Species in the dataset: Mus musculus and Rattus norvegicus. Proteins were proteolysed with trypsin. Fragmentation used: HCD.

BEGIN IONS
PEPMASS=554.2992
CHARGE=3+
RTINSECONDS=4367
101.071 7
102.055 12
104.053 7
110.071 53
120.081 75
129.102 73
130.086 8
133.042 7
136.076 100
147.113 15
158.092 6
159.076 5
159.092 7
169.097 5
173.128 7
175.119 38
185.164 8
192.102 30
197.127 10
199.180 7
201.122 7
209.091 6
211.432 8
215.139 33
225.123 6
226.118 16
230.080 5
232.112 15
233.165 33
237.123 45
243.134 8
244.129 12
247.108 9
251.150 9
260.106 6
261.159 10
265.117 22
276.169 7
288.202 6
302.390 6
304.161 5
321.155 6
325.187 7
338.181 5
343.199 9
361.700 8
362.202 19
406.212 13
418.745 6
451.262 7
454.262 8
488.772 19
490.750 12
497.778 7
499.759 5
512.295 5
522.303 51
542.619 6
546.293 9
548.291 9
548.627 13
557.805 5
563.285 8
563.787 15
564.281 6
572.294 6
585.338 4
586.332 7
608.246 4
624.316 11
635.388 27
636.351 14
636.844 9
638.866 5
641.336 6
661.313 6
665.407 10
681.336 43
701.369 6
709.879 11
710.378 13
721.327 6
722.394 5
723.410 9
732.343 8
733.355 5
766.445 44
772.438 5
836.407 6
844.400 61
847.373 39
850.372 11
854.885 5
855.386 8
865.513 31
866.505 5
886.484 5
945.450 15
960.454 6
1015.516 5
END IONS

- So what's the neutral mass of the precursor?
  The neutral mass is 1659.876 Da, from (m/z − 1.00728) × 3.

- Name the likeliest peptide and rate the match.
  1. ELFKQENHLALYR (confidence 99%)

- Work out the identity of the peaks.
  m/z 101.071: Imm-Q
m/z 102.055: a1
m/z 110.071: Imm-H
m/z 120.081: Imm-F
m/z 136.076: Imm-Y
m/z 158.092: y1-17
m/z 175.119: y1
m/z 215.139: a2
m/z 225.123: b2-18
m/z 233.165: internal-LF-28
m/z 243.134: b2
m/z 251.150: internal-HL
m/z 261.159: internal-LF
m/z 276.169: internal-FK
m/z 321.155: y2-17
m/z 338.181: y2
m/z 362.202: a3
m/z 451.262: y3
m/z 499.759: y8-17(2+)
m/z 522.303: y4
m/z 548.291: p-18(3+)
m/z 548.627: p-17(3+)
m/z 563.285: y9-18(2+)
m/z 563.787: y9-17(2+)
m/z 564.281: y9-17(2+)+i
m/z 572.294: y9(2+)
m/z 635.388: y5
m/z 636.351: y10(2+)
m/z 636.844: y10(2+)+i
m/z 701.369: y11-17(2+)
m/z 709.879: y11(2+)
m/z 710.378: y11(2+)+i
m/z 772.438: y6
m/z 886.484: y7
m/z 1015.516: y8